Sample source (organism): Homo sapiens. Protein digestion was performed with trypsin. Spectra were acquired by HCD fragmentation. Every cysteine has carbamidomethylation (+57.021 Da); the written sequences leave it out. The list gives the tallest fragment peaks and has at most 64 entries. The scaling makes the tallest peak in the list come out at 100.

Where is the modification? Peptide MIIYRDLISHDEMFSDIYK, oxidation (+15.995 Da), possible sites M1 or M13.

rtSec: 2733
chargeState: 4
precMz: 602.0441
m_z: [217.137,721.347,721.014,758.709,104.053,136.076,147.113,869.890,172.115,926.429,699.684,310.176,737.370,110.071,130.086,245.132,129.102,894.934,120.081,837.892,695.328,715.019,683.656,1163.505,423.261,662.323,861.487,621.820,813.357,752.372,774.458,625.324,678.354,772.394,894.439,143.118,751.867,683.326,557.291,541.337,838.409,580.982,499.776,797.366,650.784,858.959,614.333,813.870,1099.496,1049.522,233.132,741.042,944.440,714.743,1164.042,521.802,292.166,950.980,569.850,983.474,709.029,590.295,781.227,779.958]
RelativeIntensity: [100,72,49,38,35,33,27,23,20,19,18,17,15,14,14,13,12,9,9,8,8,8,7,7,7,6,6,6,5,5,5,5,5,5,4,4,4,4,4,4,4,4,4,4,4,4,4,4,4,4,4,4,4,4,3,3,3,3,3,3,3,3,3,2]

b2 at 245.132, y17+++ at 721.014 and y18+++ at 758.709 will fit M13 but will not fit M1. Site = M13; peptide = MIIYRDLISHDEM[Oxidation]FSDIYK.

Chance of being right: 99%
Ions assigned:
  104.053 Imm-M
  110.071 Imm-H
  120.081 Imm-F
  129.102 y1-H2O
  130.086 y1-NH3
  136.076 Imm-Y
  147.113 y1
  217.137 a2
  245.132 b2
  292.166 y2-H2O
  310.176 y2
  423.261 y3
  625.324 y5
  650.784 y10++
  683.326 y16+++
  683.656 y16+++ iso1
  721.014 y17+++
  721.347 y17+++ iso1
  758.709 y18+++
  772.394 y6
  1099.496 y9-CH4SO
  1163.505 y9